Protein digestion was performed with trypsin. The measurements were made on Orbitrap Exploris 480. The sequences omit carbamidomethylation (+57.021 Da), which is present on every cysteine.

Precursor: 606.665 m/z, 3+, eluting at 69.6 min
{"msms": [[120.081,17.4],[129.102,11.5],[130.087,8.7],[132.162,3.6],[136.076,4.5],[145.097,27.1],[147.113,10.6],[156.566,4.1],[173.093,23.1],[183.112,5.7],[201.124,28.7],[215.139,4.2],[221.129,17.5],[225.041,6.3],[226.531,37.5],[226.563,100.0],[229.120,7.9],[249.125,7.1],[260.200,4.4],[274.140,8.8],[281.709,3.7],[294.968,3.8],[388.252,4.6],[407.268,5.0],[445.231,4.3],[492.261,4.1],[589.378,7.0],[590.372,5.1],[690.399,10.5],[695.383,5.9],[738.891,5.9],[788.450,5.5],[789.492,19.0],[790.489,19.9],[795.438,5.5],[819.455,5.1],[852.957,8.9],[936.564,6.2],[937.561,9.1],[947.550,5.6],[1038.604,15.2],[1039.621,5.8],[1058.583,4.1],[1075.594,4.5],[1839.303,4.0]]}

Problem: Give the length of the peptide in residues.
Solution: Number of residues: 15.

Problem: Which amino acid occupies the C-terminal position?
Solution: The residue is lysine (K).

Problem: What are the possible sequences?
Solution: IDISTNVQKEPWFIK (almost certain, 99%)

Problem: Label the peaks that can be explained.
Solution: 120.081 -> imm(F) | 129.102 -> y(1)-H2O | 130.087 -> y(1)-NH3 | 147.113 -> y(1) | 201.124 -> a(2) | 229.120 -> b(2) | 260.200 -> y(2) | 407.268 -> y(3) | 690.399 -> y(5) | 695.383 -> y(11)^2 | 738.891 -> y(12)^2 | 795.438 -> y(13)^2 | 819.455 -> y(6) | 852.957 -> y(14)^2 | 947.550 -> y(7) | 1058.583 -> y(8)-NH3 | 1075.594 -> y(8)